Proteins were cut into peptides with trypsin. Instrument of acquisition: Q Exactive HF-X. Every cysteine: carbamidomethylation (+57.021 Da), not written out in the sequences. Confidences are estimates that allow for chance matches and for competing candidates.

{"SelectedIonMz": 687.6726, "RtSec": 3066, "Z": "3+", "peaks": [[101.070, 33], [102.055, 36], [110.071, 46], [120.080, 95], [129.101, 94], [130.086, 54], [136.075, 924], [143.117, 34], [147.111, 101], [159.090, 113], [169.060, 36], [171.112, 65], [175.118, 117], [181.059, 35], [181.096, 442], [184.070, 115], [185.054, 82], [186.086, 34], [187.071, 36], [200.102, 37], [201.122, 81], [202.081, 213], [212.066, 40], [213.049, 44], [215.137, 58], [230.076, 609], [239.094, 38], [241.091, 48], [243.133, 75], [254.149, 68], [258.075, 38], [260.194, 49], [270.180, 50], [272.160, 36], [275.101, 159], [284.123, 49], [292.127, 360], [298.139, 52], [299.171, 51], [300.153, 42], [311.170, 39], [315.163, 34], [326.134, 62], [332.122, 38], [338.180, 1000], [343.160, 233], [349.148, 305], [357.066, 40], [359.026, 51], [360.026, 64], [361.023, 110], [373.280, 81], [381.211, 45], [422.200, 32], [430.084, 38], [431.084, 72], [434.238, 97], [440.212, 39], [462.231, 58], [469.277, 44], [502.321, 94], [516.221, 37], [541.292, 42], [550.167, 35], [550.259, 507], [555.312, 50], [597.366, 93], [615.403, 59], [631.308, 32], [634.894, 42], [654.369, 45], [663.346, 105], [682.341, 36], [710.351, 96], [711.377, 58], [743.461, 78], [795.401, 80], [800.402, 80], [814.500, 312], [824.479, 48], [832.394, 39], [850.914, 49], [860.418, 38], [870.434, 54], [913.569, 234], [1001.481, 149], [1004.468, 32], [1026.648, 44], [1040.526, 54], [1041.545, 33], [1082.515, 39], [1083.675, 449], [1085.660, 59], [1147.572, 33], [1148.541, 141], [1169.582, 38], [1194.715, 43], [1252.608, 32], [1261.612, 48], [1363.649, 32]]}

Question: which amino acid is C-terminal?
That is arginine (R).

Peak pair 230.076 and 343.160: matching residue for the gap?
gap=113.084; residue=leucine or isoleucine (L/I); residue mass=113.084

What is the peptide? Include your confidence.
NDIEGLGTLFSNHIPDYR - almost certain

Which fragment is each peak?
102.055 -> immonium E, 110.071 -> immonium H, 120.080 -> immonium F, 136.075 -> immonium Y, 143.117 -> internal-GL-CO, 169.060 -> internal-EG-H2O, 171.112 -> internal-GL, 175.118 -> y1+, 187.071 -> internal-EG, 202.081 -> a2+, 212.066 -> b2-H2O+, 213.049 -> b2-NH3+, 215.137 -> internal-TL, 230.076 -> b2+, 243.133 -> internal-IE, 254.149 -> internal-LGT-H2O, 272.160 -> internal-LGT, 300.153 -> internal-IEG, 315.163 -> a3+, 326.134 -> b3-NH3+, 338.180 -> y2+, 343.160 -> b3+, 550.259 -> y4+, 663.346 -> y5+, 710.351 -> y12++, 795.401 -> y14++, 800.402 -> y6+, 850.914 -> y15-H2O++, 1001.481 -> y8+, 1148.541 -> y9+, 1261.612 -> b12+
Likely also present: YQGLVAQIELLK, charge 2, m/z 687.90; its peaks: 147.111 -> y1+, 260.194 -> y2+, 292.127 -> b2+, 349.148 -> b3+, 373.280 -> y3+, 462.231 -> b4+, 502.321 -> y4+, 615.403 -> y5+, 743.461 -> y6+, 814.500 -> y7+, 913.569 -> y8+, 1026.648 -> y9+, 1083.675 -> y10+